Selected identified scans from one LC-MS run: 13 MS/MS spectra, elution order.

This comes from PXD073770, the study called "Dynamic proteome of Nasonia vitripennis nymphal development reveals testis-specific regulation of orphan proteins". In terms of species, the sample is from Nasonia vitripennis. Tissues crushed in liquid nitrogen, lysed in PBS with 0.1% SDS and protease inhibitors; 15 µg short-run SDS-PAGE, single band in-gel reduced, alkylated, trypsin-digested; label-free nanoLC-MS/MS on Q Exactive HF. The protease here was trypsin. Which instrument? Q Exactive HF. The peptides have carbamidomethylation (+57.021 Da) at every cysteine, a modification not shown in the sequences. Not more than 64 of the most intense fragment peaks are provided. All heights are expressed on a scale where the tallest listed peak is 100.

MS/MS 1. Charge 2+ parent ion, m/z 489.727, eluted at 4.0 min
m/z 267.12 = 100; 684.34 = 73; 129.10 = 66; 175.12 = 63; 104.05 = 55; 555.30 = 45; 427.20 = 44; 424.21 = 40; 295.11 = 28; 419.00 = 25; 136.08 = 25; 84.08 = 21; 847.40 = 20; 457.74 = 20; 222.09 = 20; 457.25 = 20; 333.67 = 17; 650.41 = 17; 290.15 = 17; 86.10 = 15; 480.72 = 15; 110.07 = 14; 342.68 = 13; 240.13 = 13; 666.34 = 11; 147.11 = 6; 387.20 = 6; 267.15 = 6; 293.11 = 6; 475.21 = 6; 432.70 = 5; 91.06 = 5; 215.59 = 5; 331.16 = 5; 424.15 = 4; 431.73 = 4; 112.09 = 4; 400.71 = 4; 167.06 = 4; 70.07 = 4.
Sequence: MYEKHDR, 99%
PTMs: none
Share of listed intensity explained: 71%
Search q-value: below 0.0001
From protein: Trichohyalin (100123358, A0A7M7IVG6)
Protein's organism: Nasonia vitripennis
What each peak is:
mz,ion
84.08,Imm-K-NH3
104.05,Imm-M
110.07,Imm-H
112.09,Imm-R-NH3
136.08,Imm-Y
175.12,y1
267.12,a2
290.15,y2
293.11,int(YE)
295.11,b2
333.67,y5-H2O++
342.68,y5++
424.15,b3
424.21,y6++
427.20,y3
480.72,precursor-H2O++
555.30,y4
666.34,y5-H2O
684.34,y5
847.40,y6

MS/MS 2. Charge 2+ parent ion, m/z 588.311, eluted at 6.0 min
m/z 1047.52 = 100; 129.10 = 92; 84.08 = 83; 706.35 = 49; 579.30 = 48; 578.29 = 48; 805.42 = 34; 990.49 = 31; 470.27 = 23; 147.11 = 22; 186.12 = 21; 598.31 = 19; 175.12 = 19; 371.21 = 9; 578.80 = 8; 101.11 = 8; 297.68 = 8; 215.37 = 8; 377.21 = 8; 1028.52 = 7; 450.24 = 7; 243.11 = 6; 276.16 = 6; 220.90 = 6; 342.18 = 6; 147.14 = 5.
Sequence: KGGGAVQGASSTR, 99%
PTMs: none
Share of listed intensity explained: 71%
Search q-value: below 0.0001
From protein: Protein THEM6 (100118428, A0A7M7G9A1)
Protein's organism: Nasonia vitripennis
What each peak is:
mz,ion
84.08,Imm-K-NH3
101.11,a1
175.12,y1
186.12,b2
243.11,int(GGGA)
371.21,b5
450.24,y4
470.27,b6
578.29,y6
579.30,precursor-H2O++
706.35,y7
805.42,y8
990.49,y11
1047.52,y12

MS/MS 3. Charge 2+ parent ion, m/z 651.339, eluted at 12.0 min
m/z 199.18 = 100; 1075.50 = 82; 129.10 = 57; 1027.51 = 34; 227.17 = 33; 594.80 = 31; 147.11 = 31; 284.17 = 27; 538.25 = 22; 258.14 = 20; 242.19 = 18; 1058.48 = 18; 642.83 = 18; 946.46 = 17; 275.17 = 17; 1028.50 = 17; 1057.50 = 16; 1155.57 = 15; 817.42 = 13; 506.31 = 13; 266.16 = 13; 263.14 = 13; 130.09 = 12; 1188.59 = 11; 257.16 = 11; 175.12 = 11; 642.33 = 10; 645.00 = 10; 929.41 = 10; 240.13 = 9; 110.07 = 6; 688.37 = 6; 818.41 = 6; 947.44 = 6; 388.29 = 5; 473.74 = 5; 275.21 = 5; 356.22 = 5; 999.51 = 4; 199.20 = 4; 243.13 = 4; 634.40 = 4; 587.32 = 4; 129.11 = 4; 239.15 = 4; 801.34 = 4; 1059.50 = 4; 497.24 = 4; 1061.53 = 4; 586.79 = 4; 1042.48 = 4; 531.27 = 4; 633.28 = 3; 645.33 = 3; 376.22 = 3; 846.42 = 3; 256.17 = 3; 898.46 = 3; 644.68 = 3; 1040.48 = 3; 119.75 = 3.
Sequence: IIEEERQEQK, 99%
PTMs: none
Share of listed intensity explained: 72%
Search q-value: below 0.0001
What each peak is:
mz,ion
129.10,y1-H2O
129.11,Imm-R
130.09,y1-NH3
147.11,y1
199.18,a2
227.17,b2
243.13,int(IE)
257.16,y2-H2O
258.14,y2-NH3
275.17,y2
356.22,b3
473.74,y7++
538.25,y8++
594.80,y9++
642.33,precursor-H2O++
642.83,precursor-NH3++
688.37,y5
817.42,y6
898.46,b7
946.46,y7
999.51,a8
1027.51,b8
1057.50,y8-H2O
1058.48,y8-NH3
1075.50,y8
1155.57,b9
1188.59,y9

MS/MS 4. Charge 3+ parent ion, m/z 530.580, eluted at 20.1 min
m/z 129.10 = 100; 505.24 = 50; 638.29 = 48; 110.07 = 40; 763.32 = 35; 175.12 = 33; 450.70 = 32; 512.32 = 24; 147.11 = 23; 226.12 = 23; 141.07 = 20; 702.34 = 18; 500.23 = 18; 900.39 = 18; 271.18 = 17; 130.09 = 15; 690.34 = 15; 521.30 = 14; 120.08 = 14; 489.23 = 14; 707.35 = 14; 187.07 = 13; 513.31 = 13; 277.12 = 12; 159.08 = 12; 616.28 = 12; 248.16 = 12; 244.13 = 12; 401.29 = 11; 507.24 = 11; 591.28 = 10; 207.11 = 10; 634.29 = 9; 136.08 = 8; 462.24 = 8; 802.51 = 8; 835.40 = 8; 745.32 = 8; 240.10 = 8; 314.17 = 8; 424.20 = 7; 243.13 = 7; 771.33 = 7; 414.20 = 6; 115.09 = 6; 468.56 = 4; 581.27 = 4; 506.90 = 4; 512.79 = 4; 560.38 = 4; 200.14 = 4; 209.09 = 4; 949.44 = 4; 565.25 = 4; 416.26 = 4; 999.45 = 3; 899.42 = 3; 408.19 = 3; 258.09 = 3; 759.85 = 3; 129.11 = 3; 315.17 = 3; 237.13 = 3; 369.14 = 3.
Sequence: ADKFEVHEEPCTK, 99%
PTMs: only the fixed ones
Share of listed intensity explained: 65%
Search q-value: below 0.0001
What each peak is:
mz,ion
110.07,Imm-H
120.08,Imm-F
129.10,y1-H2O
130.09,y1-NH3
147.11,y1
159.08,a2
187.07,b2
237.13,int(VH)
244.13,int(DK)
248.16,y2
258.09,int(PC)
277.12,int(FE)
315.17,b3
408.19,y3
414.20,b7++
450.70,y7++
462.24,b4
468.56,y11+++
500.23,y8++
505.24,y4
506.90,y12+++
591.28,b5
616.28,y5-H2O
634.29,y5
638.29,y10++
690.34,b6
702.34,y11++
745.32,y6-H2O
759.85,y12++
763.32,y6
900.39,y7
999.45,y8

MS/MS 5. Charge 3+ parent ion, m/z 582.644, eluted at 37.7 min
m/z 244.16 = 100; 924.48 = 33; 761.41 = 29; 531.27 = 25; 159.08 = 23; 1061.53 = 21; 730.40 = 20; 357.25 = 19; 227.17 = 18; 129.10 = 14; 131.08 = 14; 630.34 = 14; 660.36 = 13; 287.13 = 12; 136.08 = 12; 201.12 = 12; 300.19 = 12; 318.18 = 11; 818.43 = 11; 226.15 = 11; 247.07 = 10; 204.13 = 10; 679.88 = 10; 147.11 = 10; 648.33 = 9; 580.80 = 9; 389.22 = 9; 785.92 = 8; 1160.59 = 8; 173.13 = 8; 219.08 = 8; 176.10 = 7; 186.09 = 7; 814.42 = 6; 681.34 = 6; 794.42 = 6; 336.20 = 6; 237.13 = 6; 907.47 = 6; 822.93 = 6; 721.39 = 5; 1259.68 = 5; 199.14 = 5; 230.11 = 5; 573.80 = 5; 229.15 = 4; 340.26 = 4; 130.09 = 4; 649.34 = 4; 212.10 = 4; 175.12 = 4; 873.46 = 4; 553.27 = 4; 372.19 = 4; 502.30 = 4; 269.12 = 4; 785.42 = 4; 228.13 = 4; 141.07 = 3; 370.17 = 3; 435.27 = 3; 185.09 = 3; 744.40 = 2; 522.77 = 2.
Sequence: TGQTVVVHYTGTLANGK, 99%
PTMs: none
Share of listed intensity explained: 64%
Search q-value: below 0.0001
From protein: peptidylprolyl isomerase (100119136, A0A7M7HDK8)
Protein's organism: Nasonia vitripennis
What each peak is:
mz,ion
129.10,y1-H2O
130.09,y1-NH3
131.08,a2
136.08,Imm-Y
141.07,b2-H2O
147.11,y1
159.08,b2
173.13,int(TV-CO)
186.09,int(GQ)
199.14,int(VV)
201.12,int(TV)
204.13,y2
212.10,int(QT-H2O)
230.11,int(QT)
237.13,int(VH)
269.12,b3-H2O
287.13,b3
300.19,int(TVV)
318.18,y3
336.20,int(VVH)
370.17,b4-H2O
372.19,y4-NH3
389.22,y4
435.27,int(VVVH)
502.30,y5
531.27,y10++
580.80,y11++
630.34,y12++
660.36,y7
679.88,y13++
721.39,y14-H2O++
730.40,y14++
761.41,y8
785.42,y15-H2O++
785.92,y15-NH3++
794.42,y15++
814.42,y16-NH3++
822.93,y16++
873.46,precursor++
924.48,y9
1061.53,y10
1160.59,y11
1259.68,y12

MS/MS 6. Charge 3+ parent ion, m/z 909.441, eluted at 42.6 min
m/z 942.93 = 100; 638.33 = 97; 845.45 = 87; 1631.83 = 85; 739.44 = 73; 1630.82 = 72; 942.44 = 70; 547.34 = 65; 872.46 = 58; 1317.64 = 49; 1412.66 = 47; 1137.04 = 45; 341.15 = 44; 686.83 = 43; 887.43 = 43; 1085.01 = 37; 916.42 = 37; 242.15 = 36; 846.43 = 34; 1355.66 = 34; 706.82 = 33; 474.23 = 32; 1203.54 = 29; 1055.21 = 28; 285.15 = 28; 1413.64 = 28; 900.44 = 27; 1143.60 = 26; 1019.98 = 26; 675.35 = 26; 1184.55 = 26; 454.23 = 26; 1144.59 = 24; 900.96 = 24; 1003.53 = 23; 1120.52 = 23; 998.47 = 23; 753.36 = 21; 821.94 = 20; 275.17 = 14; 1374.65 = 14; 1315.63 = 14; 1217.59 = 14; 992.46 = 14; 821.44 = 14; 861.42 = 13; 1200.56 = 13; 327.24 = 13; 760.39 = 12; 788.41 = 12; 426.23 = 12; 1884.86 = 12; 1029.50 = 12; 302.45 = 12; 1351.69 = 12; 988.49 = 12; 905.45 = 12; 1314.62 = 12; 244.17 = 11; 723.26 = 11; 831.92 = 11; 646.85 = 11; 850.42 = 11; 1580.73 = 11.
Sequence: DPAGIPHPDKNATPDGNLYDPTHGAR, 90%
PTMs: none
Share of listed intensity explained: 32%
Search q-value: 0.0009
From protein: Uncharacterized protein (100115439, A0A7M7M7Q0)
Protein's organism: Nasonia vitripennis
What each peak is:
mz,ion
242.15,int(AGI)
285.15,int(GNL)
341.15,b4
426.23,a5
454.23,b5
638.33,y6
706.82,y13++
753.36,y7
900.44,b9
916.42,y8
1019.98,y19++
1029.50,y9
1085.01,b21-NH3++
1137.04,y21++
1184.55,y22-H2O++
1200.56,y11
1203.54,b23-H2O++
1314.62,b13
1315.63,b13 iso1
1412.66,y13

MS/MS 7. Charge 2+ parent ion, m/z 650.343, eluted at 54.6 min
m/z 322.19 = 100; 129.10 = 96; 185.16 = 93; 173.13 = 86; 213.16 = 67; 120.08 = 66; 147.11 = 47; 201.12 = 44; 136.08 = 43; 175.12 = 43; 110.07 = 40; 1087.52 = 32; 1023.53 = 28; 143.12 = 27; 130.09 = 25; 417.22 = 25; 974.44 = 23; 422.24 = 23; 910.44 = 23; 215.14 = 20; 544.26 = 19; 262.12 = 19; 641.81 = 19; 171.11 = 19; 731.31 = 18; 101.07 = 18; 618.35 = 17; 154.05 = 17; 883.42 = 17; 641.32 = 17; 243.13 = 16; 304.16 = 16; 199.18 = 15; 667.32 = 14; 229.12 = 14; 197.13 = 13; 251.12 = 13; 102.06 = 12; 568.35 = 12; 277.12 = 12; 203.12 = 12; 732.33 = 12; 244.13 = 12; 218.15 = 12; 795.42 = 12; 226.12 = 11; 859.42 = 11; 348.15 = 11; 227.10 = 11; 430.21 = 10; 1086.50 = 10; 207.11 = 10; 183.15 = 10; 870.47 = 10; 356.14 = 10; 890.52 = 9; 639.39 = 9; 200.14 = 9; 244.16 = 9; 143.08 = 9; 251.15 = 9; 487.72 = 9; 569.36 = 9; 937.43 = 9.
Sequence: VIIDKFM(ox)DFR, 99%
PTMs: oxidation on M7
Share of listed intensity explained: 37%
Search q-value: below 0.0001
From protein: N-acyl-aliphatic-L-amino acid amidohydrolase (A0A7M7R4K2)
Protein's organism: Nasonia vitripennis
What each peak is:
mz,ion
120.08,Imm-F
175.12,y1
185.16,a2
213.16,b2
322.19,y2
430.21,y6++
487.72,y7++
544.26,y8++
618.35,precursor-CH4SO++
667.32,y5-CH4SO
859.42,y6
910.44,y7-CH4SO
974.44,y7
1023.53,y8-CH4SO
1087.52,y8

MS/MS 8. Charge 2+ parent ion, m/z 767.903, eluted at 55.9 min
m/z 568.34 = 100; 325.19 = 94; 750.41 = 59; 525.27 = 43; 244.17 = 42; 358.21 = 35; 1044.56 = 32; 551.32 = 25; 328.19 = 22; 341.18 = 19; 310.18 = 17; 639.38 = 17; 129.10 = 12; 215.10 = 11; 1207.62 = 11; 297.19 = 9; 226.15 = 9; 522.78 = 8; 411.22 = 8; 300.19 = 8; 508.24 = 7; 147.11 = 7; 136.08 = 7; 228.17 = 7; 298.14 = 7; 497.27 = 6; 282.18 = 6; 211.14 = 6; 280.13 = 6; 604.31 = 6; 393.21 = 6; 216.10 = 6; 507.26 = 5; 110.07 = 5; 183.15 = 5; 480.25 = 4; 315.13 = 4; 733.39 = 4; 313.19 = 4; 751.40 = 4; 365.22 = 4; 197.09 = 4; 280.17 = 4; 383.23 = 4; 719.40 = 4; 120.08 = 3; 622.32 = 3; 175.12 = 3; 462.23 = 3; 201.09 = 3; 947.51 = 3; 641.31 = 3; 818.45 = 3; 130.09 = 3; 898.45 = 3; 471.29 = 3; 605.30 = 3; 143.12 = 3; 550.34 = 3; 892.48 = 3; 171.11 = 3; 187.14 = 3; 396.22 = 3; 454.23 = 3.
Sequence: (ac)-ATIYPEVSEVKEK, 99%
PTMs: acetylation on the N-terminus
Share of listed intensity explained: 20%
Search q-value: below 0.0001
From protein: Galactokinase (100120082, A0A7M7G1E9)
Protein's organism: Nasonia vitripennis
What each peak is:
mz,ion
129.10,y1-H2O
130.09,y1-NH3
136.08,Imm-Y
147.11,y1
197.09,b2-H2O
215.10,b2
300.19,a3
310.18,b3-H2O
328.19,b3
522.78,y9++
604.31,y10++
719.40,y6
947.51,y8
1044.56,y9
1207.62,y10

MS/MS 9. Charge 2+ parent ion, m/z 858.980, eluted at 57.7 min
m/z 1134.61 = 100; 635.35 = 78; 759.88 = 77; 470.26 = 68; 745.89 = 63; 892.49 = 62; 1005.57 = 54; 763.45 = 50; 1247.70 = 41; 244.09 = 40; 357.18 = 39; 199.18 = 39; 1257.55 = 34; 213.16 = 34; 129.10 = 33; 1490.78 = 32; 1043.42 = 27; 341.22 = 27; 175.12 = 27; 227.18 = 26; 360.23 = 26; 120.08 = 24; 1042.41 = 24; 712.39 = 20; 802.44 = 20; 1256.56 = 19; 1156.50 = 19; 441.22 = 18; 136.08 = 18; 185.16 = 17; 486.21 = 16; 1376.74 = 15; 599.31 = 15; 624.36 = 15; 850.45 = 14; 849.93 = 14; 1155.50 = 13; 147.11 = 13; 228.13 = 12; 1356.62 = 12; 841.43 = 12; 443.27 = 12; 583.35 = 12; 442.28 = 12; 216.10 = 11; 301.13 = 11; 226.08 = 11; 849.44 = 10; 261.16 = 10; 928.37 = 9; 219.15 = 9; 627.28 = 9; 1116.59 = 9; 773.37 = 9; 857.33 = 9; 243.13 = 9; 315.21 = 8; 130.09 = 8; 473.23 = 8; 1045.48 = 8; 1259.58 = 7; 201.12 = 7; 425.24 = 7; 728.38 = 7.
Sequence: IINEIEIEKPSLYR, 99%
PTMs: none
Share of listed intensity explained: 59%
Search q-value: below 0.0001
From protein: Laminin subunit alpha (A0A7M7Q8R6)
Protein's organism: Nasonia vitripennis
What each peak is:
mz,ion
136.08,Imm-Y
175.12,y1
199.18,a2
201.12,int(SL)
216.10,int(NE-CO)
226.08,int(NE-H2O)
227.18,b2
228.13,int(IN)
243.13,int(EI)
244.09,int(NE)
341.22,b3
357.18,int(INE)
470.26,b4
583.35,b5
624.36,y10++
635.35,y5
712.39,b6
745.89,y12++
763.45,y6
802.44,y13++
892.49,y7
1005.57,y8
1134.61,y9
1247.70,y10
1376.74,y11
1490.78,y12
Probably co-isolated: VLFVTINADDADHER (2+), giving b2 213.16, b3 360.23, y3 441.22, y5 627.28, y8 928.37, y9 1042.41, y10 1155.50, y11 1256.56

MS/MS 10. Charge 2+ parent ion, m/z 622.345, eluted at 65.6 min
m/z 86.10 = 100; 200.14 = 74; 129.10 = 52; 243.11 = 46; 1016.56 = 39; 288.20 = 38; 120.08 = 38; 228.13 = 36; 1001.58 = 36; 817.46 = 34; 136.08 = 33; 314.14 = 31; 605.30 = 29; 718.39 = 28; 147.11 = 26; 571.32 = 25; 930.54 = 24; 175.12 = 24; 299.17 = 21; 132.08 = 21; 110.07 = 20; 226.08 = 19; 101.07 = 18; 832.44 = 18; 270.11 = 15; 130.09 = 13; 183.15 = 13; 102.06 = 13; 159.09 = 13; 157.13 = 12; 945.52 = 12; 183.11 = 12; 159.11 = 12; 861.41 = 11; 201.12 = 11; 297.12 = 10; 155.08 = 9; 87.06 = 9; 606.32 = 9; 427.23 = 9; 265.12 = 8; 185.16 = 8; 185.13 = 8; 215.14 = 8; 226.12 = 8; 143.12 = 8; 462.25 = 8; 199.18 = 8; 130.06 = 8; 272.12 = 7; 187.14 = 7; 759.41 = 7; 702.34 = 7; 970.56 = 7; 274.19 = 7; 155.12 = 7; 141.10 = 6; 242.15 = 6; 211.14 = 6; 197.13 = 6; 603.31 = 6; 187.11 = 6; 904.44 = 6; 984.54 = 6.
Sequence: NQALVLPEGFR, 99%
PTMs: none
Share of listed intensity explained: 39%
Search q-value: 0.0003
From protein: BTB domain-containing protein (100122525, A0A7M7IXL5)
Protein's organism: Nasonia vitripennis
What each peak is:
mz,ion
86.10,Imm-L/I
87.06,a1
101.07,Imm-Q
102.06,Imm-E
120.08,Imm-F
175.12,y1
226.08,b2-NH3
243.11,b2
297.12,b3-NH3
314.14,b3
427.23,b4
605.30,y5
718.39,y6
817.46,y7
930.54,y8
1001.58,y9
Probably co-isolated: NIALLQESLDK (2+), giving y1 147.11, b2 228.13, b3 299.17, y4 462.25, y7 832.44, y8 945.52, y9 1016.56

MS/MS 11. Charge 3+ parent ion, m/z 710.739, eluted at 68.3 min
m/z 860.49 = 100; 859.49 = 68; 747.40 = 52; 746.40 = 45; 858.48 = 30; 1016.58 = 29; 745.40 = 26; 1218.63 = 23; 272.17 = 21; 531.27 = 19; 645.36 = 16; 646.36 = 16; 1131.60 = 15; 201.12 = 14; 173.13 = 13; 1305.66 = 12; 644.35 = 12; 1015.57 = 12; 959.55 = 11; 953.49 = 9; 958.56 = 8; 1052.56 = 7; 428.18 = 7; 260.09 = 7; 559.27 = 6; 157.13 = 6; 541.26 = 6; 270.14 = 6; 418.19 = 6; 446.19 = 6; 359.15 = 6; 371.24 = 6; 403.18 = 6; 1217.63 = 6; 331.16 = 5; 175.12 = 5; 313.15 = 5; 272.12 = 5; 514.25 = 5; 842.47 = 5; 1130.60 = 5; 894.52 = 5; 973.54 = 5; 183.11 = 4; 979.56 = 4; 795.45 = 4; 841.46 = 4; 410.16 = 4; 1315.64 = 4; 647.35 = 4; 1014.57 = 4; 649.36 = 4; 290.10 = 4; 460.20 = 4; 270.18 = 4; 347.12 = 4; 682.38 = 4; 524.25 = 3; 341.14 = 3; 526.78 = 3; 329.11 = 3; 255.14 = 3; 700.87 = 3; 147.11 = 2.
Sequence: ALPLKDVEIVVGEDKITYK, 90%
PTMs: none
Share of listed intensity explained: 18%
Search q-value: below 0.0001
What each peak is:
mz,ion
147.11,y1
157.13,a2
526.78,y9++
682.38,int(PLKDVE)
860.49,b16++
953.49,y8
973.54,y17++
1052.56,y9

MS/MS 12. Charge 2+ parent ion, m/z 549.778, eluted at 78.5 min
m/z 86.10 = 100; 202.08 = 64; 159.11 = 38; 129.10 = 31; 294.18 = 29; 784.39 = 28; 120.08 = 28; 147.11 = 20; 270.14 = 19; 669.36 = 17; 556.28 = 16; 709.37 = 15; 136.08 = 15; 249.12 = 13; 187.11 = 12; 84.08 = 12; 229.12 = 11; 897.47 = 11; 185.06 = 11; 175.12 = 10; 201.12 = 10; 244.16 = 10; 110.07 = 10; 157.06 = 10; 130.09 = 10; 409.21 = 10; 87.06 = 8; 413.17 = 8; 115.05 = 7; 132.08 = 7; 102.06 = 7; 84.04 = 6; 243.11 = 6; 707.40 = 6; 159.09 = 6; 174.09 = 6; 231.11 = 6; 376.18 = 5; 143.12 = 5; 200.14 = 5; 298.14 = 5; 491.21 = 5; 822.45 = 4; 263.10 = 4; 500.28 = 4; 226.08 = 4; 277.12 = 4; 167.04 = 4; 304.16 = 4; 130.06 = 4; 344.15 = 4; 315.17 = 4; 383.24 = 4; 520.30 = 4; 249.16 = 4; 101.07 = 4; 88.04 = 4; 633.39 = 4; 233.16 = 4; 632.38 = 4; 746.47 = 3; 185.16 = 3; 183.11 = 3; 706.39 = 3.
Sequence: SNIDIFDFK, 99%
PTMs: none
Share of listed intensity explained: 61%
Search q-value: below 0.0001
From protein: NADP-dependent oxidoreductase domain-containing protein (A0A7M7G3Z9)
Protein's organism: Nasonia vitripennis
What each peak is:
mz,ion
84.08,Imm-K-NH3
86.10,Imm-L/I
87.06,Imm-N
88.04,Imm-D
120.08,Imm-F
129.10,y1-H2O
130.09,y1-NH3
147.11,y1
174.09,a2
185.06,b2-NH3
201.12,int(ID-CO)
202.08,b2
229.12,int(ID)
263.10,int(FD)
294.18,y2
298.14,b3-NH3
315.17,b3
376.18,int(DIF)
409.21,y3
413.17,b4-NH3
491.21,int(DIFD)
556.28,y4
669.36,y5
784.39,y6
897.47,y7

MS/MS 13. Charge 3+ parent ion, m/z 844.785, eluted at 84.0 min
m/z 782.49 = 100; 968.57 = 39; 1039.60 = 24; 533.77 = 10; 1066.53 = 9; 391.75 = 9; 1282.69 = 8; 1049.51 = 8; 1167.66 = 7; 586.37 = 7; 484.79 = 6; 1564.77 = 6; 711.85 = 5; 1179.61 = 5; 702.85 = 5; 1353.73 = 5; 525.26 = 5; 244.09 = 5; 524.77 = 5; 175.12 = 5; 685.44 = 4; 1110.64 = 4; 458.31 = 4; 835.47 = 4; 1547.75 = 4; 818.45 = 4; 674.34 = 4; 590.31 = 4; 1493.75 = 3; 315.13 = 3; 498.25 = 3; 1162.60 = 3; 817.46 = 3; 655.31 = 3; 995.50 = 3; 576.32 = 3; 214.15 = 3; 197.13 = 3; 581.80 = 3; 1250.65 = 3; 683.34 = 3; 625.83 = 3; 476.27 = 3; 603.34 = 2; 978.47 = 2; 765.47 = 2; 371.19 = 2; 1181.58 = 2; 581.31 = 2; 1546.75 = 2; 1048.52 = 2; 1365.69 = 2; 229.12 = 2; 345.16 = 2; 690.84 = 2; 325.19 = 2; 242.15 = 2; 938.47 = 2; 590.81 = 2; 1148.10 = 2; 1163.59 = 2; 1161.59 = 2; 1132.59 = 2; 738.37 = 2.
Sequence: QIELHTICALADGAAWPVQGLIR, 99%
PTMs: only the fixed ones
Share of listed intensity explained: 93%
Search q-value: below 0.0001
From protein: NADH dehydrogenase [ubiquinone] flavoprotein 1, mitochondrial (100122492, A0A7M6UM57)
Protein's organism: Nasonia vitripennis
What each peak is:
mz,ion
175.12,y1
197.13,int(PV)
214.15,a2
242.15,b2
244.09,int(ADG)
315.13,int(ADGA)
325.19,int(PVQ)
345.16,int(ICA)
371.19,b3
391.75,y7++
458.31,y4
476.27,y8-NH3++
484.79,y8++
498.25,b8++
524.77,b9-H2O++
525.26,b9-NH3++
533.77,b9++
581.31,b10-H2O++
581.80,b10-NH3++
586.37,y5
590.31,b10++
625.83,b11++
674.34,b12-H2O++
683.34,b12++
685.44,y6
702.85,b13-H2O++
711.85,b13++
738.37,b14-H2O++
765.47,y7-NH3
782.49,y7
817.46,b7-H2O
818.45,b7-NH3
835.47,b7
968.57,y8
978.47,b8-NH3
995.50,b8
1039.60,y9
1048.52,b9-H2O
1049.51,b9-NH3
1066.53,b9
1110.64,y10
1162.60,b10-NH3
1167.66,y11
1179.61,b10
1250.65,b11
1282.69,y12
1353.73,y13
1365.69,b12
1493.75,b14
1547.75,b15-NH3
1564.77,b15